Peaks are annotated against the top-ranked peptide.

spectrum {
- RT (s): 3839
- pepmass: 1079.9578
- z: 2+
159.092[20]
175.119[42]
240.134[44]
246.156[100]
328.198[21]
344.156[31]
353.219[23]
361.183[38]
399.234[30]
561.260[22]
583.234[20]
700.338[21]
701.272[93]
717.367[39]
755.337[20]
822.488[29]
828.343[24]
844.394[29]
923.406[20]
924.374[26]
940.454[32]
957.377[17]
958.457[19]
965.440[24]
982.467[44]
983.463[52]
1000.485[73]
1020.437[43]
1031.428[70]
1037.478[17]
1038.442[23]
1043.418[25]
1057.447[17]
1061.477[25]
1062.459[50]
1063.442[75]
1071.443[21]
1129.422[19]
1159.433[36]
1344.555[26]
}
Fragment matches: 175.119 [y1]; 246.156 [y2]; 361.183 [y3]; 717.367 [y6]; 1000.485 [y9]; 1159.433 [b11]; 957.377 [b18²⁺]; 344.156 [y3-NH3]; 700.338 [y6-NH3]; 982.467 [y9-H2O]; 983.463 [y9-NH3]; 1071.443 [parent-NH3²⁺]; 159.092 [immonium W]
Peptide: WAGVSGYVEGDPADAERDAR, carrying a calcium ion in place of two protons (+37.947 Da) at an undetermined site
Conf.: uncertain
Observed mass: 2157.901 Da

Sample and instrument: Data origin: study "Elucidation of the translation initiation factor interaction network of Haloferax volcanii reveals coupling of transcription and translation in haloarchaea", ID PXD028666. Source species: Haloferax volcanii. The study maps the protein-protein interaction network of archaeal translation initiation factors and RNA polymerase subunits in Haloferax volcanii. N-terminally His6-tagged baits were overproduced in deletion or wild-type strains, affinity isolated under high salt, and co-isolated proteins identified by LC-MS/MS, with DHFR-overproducing and empty-vector strains as negative controls, in three biological replicates. Conditions of this sample: material: cytoplasmic extract, nickel affinity eluate; extract: His6-tag co-affinity isolation, tryptic digest. Protease used: trypsin. Instrument and fragmentation method: LTQ Orbitrap Velos, HCD.